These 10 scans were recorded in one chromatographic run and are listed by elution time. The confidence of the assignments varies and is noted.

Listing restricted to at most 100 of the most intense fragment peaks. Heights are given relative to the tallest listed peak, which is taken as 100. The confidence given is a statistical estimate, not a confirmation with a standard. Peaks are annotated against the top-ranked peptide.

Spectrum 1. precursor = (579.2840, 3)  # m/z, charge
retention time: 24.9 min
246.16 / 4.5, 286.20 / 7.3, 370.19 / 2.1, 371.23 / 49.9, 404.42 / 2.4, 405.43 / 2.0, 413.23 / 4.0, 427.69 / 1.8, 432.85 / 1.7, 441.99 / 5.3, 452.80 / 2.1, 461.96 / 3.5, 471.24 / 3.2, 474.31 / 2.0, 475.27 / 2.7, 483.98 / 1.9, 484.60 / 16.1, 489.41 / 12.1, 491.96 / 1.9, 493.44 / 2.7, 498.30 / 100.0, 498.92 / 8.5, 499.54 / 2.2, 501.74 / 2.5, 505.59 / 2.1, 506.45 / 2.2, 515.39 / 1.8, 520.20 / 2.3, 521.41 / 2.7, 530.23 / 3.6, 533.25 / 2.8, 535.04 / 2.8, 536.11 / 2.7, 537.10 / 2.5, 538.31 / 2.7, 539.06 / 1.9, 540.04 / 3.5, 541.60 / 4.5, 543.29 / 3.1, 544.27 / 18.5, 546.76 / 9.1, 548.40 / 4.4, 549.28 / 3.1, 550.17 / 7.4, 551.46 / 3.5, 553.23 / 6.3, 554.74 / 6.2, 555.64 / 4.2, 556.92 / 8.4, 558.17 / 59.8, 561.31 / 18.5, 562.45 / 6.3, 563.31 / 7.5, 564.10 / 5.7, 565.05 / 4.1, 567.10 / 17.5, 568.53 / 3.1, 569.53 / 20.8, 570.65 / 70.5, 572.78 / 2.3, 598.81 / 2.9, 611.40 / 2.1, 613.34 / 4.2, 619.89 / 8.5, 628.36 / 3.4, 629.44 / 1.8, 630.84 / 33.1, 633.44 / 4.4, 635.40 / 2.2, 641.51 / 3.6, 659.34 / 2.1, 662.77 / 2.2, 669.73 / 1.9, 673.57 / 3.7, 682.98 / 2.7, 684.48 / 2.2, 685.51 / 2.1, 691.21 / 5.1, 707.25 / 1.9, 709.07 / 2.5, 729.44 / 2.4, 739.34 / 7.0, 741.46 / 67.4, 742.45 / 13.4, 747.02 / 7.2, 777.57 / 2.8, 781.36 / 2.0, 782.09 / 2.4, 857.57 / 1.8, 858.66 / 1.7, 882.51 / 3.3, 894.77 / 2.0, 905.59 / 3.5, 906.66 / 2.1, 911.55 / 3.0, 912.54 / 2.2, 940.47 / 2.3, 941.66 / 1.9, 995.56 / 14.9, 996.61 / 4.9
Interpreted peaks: 628.36 is y6, 741.46 is y7, 371.23 is y7^2, 911.55 is y9, 471.24 is b5, 882.51 is b10, 995.56 is b11, 498.30 is b11^2, 489.41 is b11-H2O^2, 629.44 is y6 isotope, 742.45 is y7 isotope, 912.54 is y9 isotope, 996.61 is b11 isotope
Leading candidate: GARGEP[Oxidation]GPSGLP[Oxidation]GPP[Oxidation]GER, 0.75 / another sequence or form, 0.25
Measured neutral mass: 1734.830 Da

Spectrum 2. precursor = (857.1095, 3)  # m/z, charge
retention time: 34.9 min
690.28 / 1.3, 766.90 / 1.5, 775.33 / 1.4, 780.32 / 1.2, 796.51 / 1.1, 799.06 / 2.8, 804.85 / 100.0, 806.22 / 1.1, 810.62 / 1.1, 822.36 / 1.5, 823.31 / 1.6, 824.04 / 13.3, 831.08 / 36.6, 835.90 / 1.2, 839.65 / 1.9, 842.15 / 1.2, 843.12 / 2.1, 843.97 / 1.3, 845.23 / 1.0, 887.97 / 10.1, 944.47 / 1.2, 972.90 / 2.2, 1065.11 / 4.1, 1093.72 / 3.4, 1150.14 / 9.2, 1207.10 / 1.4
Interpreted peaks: -
Leading candidate: none found
Measured neutral mass: 2568.307 Da

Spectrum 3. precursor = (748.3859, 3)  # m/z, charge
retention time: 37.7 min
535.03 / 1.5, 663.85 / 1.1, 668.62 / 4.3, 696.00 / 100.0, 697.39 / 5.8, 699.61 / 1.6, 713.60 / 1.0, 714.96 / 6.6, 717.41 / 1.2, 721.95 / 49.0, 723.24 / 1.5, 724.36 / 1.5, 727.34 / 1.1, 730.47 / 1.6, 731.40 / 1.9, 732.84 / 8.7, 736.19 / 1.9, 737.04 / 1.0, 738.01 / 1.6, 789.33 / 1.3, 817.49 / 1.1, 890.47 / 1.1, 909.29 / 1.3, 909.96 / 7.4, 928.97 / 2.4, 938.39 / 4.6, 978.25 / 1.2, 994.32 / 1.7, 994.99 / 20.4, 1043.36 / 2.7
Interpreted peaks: 668.62 is y14^2, 732.84 is y16^2, 909.96 is y20^2, 938.39 is y21^2, 994.99 is y22^2, 1043.36 is y23^2, 696.00 is y23^3, 714.96 is y24^3, 721.95 is b17^2, 928.97 is y21-H2O^2
Leading candidate: TGPP[Oxidation]GPSGIAGPP[Oxidation]GPP[Oxidation]GAAGKEGIR, 0.30 / another sequence or form, 0.70
Measured neutral mass: 2242.136 Da

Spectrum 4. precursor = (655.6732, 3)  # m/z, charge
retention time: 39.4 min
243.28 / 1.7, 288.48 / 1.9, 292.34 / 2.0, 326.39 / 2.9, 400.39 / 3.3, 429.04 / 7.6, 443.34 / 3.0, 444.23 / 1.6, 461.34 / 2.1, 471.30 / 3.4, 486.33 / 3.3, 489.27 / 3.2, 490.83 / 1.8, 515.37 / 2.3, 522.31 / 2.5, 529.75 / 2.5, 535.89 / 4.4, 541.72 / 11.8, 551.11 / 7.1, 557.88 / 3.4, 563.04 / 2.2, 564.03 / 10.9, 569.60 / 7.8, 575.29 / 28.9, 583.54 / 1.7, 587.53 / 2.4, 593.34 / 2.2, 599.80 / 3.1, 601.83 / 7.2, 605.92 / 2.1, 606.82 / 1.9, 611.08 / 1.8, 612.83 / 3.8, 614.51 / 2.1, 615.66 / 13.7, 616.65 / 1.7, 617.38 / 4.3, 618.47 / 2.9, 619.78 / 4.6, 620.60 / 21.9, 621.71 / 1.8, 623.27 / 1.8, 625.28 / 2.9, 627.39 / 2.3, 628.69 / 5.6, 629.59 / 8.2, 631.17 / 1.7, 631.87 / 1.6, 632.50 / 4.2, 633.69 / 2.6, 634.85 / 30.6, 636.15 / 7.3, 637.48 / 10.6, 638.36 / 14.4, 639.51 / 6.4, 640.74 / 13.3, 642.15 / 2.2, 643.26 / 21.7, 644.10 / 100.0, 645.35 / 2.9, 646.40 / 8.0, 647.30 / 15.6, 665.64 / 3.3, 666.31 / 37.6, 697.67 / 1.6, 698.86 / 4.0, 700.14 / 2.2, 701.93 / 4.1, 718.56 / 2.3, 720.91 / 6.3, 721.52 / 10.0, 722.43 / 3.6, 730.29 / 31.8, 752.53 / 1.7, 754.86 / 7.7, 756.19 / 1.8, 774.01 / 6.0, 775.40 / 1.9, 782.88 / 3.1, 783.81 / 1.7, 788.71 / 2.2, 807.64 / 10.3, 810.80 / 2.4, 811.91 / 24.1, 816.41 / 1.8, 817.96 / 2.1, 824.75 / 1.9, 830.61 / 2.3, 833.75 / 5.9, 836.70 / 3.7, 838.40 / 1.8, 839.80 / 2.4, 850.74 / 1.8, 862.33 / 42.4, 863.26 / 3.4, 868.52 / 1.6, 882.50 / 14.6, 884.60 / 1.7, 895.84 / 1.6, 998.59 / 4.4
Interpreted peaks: 515.37 is y4, 615.66 is y9^2, 666.31 is y10^2, 730.29 is y11^2, 811.91 is y12^2, 862.33 is y13^2, 575.29 is y13^3, 541.72 is y12^3 or y8-H2O^2
Leading candidate: ELTYQTEEDRK[Carbamidomethyl]NILR, 0.25 / ELTYQTEED[Carbamidomethyl]RKNILR, 0.20 / ELTYQTEED[Carbamidomethyl]RKNLLR, 0.20 / ELTYQTE[Carbamidomethyl]EDRKNILR, 0.05 / another sequence or form, 0.30
Measured neutral mass: 1963.998 Da

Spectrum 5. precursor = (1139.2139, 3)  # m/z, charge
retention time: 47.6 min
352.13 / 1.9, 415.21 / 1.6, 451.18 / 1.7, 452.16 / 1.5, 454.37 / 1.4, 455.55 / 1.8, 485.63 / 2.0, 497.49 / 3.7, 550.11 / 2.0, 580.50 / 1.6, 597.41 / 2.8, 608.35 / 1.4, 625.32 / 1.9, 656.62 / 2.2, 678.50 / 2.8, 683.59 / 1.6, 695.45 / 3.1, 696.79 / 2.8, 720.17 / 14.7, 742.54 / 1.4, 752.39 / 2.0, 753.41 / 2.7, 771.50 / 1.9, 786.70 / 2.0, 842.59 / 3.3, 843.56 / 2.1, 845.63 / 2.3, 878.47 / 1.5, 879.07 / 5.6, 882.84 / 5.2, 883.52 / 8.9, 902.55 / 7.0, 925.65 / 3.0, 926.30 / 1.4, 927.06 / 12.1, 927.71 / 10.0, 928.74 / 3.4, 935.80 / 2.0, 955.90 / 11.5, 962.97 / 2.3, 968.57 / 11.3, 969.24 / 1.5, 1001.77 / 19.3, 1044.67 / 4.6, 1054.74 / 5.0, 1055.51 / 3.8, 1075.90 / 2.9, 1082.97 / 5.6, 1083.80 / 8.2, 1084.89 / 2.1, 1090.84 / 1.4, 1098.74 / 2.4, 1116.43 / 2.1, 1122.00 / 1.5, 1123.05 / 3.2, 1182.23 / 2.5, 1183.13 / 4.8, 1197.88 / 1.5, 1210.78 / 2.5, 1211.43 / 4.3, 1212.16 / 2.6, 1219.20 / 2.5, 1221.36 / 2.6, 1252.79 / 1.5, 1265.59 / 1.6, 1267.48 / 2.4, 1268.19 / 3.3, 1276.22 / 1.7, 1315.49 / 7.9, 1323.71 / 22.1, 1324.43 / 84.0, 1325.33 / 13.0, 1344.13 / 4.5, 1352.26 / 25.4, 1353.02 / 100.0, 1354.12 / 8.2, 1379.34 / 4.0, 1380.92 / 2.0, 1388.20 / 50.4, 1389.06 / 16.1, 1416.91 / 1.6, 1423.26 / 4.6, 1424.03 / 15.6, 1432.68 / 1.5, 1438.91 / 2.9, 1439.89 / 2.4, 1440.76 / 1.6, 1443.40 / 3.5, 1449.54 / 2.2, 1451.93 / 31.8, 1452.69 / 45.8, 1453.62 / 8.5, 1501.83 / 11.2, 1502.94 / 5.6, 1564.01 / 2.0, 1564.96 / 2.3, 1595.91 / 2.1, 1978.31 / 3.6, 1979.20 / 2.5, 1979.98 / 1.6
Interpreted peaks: 842.59 is y9, 1098.74 is y12, 1438.91 is y16, 720.17 is y16^2, 927.06 is y20^2, 955.90 is y21^2, 1054.74 is y23^2, 1082.97 is y24^2, 1182.23 is y26^2, 1210.78 is y27^2, 1323.71 is y29^2, 1352.26 is y30^2, 925.65 is y31^3, 1423.26 is y32^2, 1451.93 is y33^2, 883.52 is b11, 1380.92 is b32^2, 695.45 is b9-H2O, 753.41 is b10-NH3, 968.57 is y33^3 or a12, 843.56 is y9 isotope, 1439.89 is y16 isotope
Leading candidate: GNDGAVGAAGP[Oxidation]P[Oxidation]GPTGPTGPP[Oxidation]GFP[Oxidation]GAVGAKGEAGPQGAR, 0.70 / another sequence or form, 0.30
Measured neutral mass: 3414.620 Da

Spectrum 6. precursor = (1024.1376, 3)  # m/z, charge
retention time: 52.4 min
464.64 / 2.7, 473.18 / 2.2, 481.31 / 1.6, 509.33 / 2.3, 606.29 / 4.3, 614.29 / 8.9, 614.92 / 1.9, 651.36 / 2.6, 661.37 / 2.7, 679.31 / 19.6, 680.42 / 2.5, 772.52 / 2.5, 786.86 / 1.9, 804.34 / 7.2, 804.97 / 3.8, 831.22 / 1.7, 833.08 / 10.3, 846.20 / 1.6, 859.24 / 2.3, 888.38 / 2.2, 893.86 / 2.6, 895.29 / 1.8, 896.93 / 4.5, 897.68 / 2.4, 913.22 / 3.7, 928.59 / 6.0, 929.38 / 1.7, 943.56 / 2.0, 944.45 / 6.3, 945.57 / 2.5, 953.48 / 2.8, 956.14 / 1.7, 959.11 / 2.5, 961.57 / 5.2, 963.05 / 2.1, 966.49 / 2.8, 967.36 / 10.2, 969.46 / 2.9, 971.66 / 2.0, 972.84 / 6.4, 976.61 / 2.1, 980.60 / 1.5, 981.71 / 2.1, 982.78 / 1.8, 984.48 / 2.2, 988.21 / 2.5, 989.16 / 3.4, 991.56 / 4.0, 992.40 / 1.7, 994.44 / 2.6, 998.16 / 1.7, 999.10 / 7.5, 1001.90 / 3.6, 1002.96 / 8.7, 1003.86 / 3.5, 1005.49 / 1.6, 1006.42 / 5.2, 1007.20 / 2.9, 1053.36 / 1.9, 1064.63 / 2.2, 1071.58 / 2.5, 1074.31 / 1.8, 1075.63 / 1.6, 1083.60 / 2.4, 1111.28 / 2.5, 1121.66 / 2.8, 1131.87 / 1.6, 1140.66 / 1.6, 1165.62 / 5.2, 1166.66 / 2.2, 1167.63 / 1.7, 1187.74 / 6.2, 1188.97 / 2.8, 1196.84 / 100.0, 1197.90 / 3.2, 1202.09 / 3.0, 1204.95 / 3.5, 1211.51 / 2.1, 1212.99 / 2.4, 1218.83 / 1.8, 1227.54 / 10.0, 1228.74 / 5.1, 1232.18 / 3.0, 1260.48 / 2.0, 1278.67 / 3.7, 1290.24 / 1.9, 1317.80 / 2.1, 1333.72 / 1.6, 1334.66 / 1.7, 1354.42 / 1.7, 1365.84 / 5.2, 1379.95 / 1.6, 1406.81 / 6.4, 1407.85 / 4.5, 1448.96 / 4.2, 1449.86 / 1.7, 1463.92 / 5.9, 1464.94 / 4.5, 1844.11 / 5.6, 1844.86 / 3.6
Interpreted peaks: 1227.54 is y13, 614.29 is y13^2, 833.08 is y18^2, 1196.84 is y25^2, 1232.18 is y26^2, 1365.84 is y29^2, 1278.67 is b14, 1406.81 is b15, 1463.92 is b16, 1844.11 is b20, 1448.96 is b32^2, 661.37 is b8-H2O, 1407.85 is b15 isotope, 1464.94 is b16 isotope
Leading candidate: GLP[Oxidation]GP[Oxidation]PGAP[Oxidation]GPQGFQGPPGEP[Oxidation]GEPGGSGP[Oxidation]MGPR, 0.30 / GLP[Oxidation]GPP[Oxidation]GAPGP[Oxidation]QGFQGPPGEP[Oxidation]GEPGGSGP[Oxidation]MGPR, 0.05 / another sequence or form, 0.65
Measured neutral mass: 3069.391 Da

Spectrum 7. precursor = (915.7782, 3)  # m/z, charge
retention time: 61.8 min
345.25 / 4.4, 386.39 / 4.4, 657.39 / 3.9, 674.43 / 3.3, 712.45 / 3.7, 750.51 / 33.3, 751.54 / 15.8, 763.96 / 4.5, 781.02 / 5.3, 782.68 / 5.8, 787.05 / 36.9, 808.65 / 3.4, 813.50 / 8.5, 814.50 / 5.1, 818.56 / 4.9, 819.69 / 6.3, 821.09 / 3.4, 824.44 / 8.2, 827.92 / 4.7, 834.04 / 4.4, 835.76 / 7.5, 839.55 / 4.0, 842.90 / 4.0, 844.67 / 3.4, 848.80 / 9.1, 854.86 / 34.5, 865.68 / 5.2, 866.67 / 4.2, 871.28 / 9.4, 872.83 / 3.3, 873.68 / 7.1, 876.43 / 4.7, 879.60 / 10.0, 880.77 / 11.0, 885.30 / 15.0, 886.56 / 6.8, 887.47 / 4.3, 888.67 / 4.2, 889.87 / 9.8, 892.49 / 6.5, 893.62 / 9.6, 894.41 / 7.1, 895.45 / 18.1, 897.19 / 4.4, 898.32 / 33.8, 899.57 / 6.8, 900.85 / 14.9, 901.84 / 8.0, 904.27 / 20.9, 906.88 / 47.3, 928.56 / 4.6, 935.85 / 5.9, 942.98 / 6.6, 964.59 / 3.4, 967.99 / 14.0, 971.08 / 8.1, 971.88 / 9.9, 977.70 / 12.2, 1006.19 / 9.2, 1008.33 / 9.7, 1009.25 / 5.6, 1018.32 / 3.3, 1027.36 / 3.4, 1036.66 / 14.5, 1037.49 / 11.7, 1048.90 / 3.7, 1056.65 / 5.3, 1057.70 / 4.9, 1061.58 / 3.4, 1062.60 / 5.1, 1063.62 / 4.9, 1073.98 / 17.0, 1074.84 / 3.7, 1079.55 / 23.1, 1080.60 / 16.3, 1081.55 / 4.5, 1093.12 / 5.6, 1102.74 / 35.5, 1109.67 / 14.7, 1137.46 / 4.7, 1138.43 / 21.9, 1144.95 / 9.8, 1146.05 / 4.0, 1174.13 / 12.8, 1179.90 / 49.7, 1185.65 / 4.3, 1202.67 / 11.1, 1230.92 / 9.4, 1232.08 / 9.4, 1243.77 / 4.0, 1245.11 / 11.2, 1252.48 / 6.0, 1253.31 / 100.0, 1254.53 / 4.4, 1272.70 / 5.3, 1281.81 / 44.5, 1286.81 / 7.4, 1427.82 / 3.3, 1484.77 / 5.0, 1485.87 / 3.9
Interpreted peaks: 813.50 is y7, 928.56 is y8, 1056.65 is y9, 1185.65 is y10, 971.08 is y16^2, 1036.66 is y17^2, 1230.92 is y21^2, 854.86 is y22^3, 674.43 is b7, 876.43 is b9, 1062.60 is b10, 781.02 is b14^2, 814.50 is y7 isotope
Leading candidate: AITDAAMMAE[Carbamidomethyl]ELKKEQDTSAHLER, 0.10 / AITDAAMMAEELKK[Carbamidomethyl]EQDTSAHLER, 0.05 / AITDAAMMAEE[Carbamidomethyl]LKKEQDTSAHLER, 0.05 / AITDAAMMAEELK[Carbamidomethyl]KEQDTSAHLER, 0.05 / another sequence or form, 0.75
Measured neutral mass: 2744.313 Da

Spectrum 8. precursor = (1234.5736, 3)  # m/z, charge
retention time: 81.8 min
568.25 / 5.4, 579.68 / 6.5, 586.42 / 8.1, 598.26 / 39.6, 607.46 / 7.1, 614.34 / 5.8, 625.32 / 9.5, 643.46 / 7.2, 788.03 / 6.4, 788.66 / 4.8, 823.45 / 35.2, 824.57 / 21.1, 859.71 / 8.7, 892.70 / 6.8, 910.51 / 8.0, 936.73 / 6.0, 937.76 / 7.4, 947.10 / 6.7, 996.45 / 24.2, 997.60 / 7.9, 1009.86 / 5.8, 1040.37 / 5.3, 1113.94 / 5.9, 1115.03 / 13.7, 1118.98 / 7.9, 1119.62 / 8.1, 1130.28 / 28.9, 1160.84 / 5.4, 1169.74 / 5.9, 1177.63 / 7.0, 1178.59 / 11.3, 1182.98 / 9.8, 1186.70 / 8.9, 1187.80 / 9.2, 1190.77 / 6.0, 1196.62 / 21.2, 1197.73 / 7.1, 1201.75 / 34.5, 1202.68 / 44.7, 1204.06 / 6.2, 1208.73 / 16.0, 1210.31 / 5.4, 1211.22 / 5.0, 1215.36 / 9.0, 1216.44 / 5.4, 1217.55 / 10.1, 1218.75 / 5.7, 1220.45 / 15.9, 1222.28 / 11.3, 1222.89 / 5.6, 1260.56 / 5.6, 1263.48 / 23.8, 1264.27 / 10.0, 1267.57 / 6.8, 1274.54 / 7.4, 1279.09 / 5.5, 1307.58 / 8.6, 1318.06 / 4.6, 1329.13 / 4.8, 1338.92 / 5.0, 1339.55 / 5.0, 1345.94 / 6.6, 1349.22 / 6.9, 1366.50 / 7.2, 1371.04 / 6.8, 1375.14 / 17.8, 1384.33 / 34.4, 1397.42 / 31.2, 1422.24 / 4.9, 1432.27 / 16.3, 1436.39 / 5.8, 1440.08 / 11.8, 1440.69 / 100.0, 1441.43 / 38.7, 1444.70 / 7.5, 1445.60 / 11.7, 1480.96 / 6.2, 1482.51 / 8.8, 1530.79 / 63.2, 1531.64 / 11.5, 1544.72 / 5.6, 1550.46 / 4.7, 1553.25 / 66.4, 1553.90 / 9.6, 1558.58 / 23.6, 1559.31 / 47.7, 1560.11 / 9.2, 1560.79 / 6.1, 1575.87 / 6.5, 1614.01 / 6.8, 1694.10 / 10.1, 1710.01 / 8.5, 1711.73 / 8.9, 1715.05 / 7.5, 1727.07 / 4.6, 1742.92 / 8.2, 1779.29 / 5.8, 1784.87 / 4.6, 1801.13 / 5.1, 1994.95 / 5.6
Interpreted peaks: -
Leading candidate: unknown
Measured neutral mass: 3700.699 Da

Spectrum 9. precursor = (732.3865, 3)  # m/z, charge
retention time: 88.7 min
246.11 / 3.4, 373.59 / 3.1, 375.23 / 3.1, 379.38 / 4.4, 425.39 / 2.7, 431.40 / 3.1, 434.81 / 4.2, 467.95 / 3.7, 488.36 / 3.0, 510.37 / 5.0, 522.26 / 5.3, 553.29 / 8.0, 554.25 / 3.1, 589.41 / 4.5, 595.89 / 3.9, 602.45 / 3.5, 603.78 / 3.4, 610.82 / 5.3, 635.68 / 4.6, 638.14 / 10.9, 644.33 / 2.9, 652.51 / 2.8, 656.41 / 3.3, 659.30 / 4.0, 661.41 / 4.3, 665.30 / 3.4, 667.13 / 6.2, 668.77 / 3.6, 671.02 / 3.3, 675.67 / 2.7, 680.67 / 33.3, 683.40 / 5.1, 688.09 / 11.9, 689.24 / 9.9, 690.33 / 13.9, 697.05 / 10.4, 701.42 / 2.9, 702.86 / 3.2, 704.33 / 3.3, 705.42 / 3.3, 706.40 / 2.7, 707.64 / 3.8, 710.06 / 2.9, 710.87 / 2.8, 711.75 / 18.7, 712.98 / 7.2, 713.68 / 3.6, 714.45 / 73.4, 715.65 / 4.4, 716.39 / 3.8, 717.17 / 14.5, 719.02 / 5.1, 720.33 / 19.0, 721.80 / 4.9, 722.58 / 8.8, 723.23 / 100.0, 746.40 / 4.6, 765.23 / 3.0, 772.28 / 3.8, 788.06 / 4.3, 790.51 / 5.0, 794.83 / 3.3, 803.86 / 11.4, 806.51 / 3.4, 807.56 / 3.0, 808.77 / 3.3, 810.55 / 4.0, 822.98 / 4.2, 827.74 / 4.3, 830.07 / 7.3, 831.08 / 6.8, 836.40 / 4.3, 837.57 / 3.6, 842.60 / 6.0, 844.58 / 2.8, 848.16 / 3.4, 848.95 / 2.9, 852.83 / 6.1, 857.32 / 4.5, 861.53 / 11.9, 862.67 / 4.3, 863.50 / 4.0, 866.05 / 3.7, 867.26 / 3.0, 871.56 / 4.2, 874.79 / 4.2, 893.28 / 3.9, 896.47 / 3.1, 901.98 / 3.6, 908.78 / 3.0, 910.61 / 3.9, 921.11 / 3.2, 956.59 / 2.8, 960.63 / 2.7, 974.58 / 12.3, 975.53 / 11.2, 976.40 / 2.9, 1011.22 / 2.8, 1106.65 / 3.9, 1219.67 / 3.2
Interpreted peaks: -
Leading candidate: unidentified
Measured neutral mass: 2194.138 Da

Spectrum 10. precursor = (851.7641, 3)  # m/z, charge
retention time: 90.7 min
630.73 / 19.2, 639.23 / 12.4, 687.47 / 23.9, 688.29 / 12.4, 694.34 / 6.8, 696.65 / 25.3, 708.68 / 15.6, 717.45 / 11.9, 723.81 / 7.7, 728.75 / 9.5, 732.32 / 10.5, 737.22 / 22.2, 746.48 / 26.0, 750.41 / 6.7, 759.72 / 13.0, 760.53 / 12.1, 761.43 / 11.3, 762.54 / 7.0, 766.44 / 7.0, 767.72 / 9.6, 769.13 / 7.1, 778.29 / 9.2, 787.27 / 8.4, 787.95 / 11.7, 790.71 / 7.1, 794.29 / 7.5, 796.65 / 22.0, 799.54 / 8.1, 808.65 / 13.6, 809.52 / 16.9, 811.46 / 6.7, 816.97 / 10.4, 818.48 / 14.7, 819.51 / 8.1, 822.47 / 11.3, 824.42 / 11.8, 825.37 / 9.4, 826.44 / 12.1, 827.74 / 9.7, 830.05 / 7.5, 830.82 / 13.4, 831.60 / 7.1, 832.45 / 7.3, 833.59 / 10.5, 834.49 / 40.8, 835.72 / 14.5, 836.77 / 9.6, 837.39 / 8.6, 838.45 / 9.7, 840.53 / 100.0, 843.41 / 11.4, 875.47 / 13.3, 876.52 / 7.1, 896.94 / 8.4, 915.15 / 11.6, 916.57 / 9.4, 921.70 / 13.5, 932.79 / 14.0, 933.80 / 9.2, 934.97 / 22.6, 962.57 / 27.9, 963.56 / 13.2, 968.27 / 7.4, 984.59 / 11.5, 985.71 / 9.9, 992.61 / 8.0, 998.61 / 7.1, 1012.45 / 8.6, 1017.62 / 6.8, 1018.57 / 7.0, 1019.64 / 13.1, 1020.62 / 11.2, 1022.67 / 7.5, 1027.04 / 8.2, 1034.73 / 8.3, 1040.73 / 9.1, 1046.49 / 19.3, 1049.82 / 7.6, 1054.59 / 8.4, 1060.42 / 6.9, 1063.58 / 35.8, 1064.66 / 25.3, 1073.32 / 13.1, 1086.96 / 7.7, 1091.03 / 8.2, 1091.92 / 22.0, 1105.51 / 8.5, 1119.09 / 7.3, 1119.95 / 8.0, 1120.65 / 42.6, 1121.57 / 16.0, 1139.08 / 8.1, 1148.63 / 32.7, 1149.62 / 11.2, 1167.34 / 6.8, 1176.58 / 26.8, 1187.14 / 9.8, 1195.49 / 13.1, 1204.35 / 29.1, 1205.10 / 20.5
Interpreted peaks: 875.47 is y7, 1063.58 is y9, 1040.73 is y17^2, 1148.63 is y19^2, 696.65 is b11^2, 796.65 is b13^2, 896.94 is b15^2, 1027.04 is b17^2, 1091.03 is b18^2, 834.49 is a7, 962.57 is y8 or b16^2, 876.52 is y7 isotope, 1064.66 is y9 isotope
Leading candidate: EKSEFKLELD[Carbamidomethyl]DVTSNMEQIIK, 0.15 / EKSEFKLELDDVTSNME[Carbamidomethyl]QIIK, 0.10 / EKSEFKLELDD[Carbamidomethyl]VTSNMEQIIK, 0.10 / EKSEFK[Carbamidomethyl]LELDDVTSNMEQIIK, 0.10 / another sequence or form, 0.55
Measured neutral mass: 2552.270 Da

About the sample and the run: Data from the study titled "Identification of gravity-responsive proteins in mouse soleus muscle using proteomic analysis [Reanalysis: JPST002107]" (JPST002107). This one is from Mus musculus. Proteomic study of mouse soleus muscle under altered gravity (spaceflight, hypergravity and hindlimb unloading) to find gravity-responsive proteins linked to muscle and bone loss. Muscles from male C57BL/6J mice were analysed against matched controls, and soluble and insoluble protein fractions appear to have been measured separately. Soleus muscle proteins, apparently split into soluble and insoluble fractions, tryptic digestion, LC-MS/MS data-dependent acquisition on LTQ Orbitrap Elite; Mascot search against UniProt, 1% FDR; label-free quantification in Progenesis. Proteins were proteolysed with trypsin. MS used: LTQ Orbitrap Elite. Fragment masses are of low resolution, good to about 0.5 m/z.